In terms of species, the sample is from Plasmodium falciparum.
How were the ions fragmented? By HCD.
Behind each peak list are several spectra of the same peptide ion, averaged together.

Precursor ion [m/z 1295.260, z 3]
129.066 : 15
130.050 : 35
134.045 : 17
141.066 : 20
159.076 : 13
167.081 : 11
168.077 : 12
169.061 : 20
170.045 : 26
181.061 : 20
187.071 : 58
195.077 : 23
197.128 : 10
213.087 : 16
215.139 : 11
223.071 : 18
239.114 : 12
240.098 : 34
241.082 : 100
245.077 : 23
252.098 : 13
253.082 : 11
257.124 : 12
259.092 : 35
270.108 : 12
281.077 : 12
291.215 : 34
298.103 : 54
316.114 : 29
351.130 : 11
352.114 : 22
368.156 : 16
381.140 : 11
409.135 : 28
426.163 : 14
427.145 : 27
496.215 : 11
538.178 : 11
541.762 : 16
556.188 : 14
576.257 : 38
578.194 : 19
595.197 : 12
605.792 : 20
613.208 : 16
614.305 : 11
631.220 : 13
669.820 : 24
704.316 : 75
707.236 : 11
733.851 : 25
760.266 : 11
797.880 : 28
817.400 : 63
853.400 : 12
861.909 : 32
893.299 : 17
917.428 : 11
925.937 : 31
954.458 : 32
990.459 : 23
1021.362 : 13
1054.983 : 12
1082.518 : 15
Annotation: y1+ +D 134.05, y5+ 578.19, y6+ +E 707.24, y8+ +GE 893.30, y9+ +Q 1021.36, b4+ 576.26, b5+ +Q 704.32, b6+ +L 817.40, b7+ +H 954.46, b8+ +Q 1082.52, b8++ 541.76, b9++ +Q 605.79, b10++ +Q 669.82, b11++ +Q 733.85, b12++ +Q 797.88, b13++ +Q 861.91, b14++ +Q 925.94, b15++ +E 990.46, b16++ +E 1054.98, y2-H2O+ 245.08, b13-NH3++ 853.40, b14-NH3++ 917.43, internal-GEE-H2O 298.10, internal-GEE 316.11
Rank 1: (+144.10)-AAC(+57.02)EQLHQQQQQQQEETAAATLLLQGEEEGEED - 99%
PTMs: an iTRAQ 4-plex tag on the N-terminus and carbamidomethylation on C3
Elemental formula: C155[13C]3H251N46[15N]O65S
Theoretical neutral mass: 3882.7572 Da
Matched intensity: 44%
Order not shown by the fragments: A1-E4, T17-L24, G26-E27, E29-E32